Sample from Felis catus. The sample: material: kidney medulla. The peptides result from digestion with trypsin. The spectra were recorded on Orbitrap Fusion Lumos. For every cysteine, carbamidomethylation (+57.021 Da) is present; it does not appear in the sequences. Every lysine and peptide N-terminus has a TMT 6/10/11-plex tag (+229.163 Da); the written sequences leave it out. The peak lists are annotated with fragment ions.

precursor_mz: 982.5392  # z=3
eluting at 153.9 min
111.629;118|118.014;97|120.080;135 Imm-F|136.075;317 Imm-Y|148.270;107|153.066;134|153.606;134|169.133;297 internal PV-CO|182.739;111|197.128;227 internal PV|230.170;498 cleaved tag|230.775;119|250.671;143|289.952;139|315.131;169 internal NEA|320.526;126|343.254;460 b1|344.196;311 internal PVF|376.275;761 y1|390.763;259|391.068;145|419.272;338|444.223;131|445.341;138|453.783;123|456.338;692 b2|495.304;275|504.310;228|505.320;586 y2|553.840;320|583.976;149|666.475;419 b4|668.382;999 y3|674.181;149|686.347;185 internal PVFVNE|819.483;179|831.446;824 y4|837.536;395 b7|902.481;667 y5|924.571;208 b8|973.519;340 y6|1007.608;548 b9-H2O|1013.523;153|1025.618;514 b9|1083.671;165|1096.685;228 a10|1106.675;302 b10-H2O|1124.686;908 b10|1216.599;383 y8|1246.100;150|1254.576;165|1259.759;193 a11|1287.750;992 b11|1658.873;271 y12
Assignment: IIPLGGGSTVYPVFVNEAAYYEK (0.99)
Formula: C134[13C]8H215N27[15N]2O38; Calculated monoisotopic mass: 2944.5992 Da; Precursor mass error: -1.2 ppm; Bond coverage: 15 of 22; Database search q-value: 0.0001; Source protein: Aspartoacylase (ASPA, A0ABI7ZW34); Taxon: Felis catus; Precursor neutral mass: 2944.596 Da; Stretches of unproven order: P3-L4, P12-V15, N16-E17